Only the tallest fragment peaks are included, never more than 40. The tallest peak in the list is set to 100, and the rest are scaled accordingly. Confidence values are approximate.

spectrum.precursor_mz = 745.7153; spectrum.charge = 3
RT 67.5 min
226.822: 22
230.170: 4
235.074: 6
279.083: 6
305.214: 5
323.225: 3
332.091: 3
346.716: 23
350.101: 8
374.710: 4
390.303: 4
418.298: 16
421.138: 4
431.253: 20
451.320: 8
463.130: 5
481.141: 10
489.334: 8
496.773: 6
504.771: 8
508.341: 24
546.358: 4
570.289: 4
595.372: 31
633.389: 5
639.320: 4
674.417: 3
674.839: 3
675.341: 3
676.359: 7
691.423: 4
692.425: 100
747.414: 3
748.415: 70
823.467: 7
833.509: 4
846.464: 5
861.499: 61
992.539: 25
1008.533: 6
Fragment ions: y1 = 451.320; y2 = 508.341; y3 = 595.372; y4 = 692.425; y4++ = 346.716; y5 = 823.467; b1 = 418.298; b2 = 489.334; b3 = 546.358; b4 = 633.389; b5 = 748.415; b6 = 861.499; b7 = 992.539; y4-H2O = 674.417; a1 = 390.303; a6 = 833.509; M(ox)S internal = 235.074; MM(ox) internal = 279.083; M(ox)SD-H2O internal = 332.091; M(ox)SD internal = 350.101; M(ox)SDA internal = 421.138; MM(ox)SD internal = 481.141; cleaved tag = 305.214
Putative peptide: (tmtpro)-IAGSDIMM(ox)SDAMPSGK(tmtpro) (confidence 0.70); or (tmtpro)-IAGSDIM(ox)MSDAMPSGK(tmtpro) (confidence 0.25)
The doubt is over which residue is modified.
Neutral mass: 2234.124 Da

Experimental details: Peptides were produced with trypsin as the protease. Acquisition instrument: Orbitrap Fusion Lumos.